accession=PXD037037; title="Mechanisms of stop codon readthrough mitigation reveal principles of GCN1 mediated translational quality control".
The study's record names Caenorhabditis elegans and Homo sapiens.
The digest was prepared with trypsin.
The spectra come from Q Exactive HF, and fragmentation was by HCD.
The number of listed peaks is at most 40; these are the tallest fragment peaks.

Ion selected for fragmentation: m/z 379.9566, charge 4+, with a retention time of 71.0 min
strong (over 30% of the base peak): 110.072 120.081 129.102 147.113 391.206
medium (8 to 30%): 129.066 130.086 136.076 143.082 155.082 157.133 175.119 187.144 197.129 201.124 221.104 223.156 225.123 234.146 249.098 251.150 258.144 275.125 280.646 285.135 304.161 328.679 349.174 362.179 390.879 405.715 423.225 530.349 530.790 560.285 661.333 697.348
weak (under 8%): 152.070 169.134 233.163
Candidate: NTIQHLIHHFEK, probability 99%
Elemental formula: C69H105N21O18
Explained intensity: 55%
Backbone bonds with an ion: 6 of 11
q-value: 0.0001
Neutral mass: 1515.797 Da
Fragment matches: 110.072 [imm(H)], 120.081 [imm(F)], 129.102 [y1-H2O], 130.086 [y1-NH3], 147.113 [y1], 223.156 [HL-CO internal], 251.150 [HL internal], 258.144 [y2-H2O], 275.125 [HH internal], 280.646 [y4++], 285.135 [HF internal], 349.174 [y5++], 405.715 [y6++], 423.225 [y3], 530.790 [y8++], 560.285 [y4], 697.348 [y5]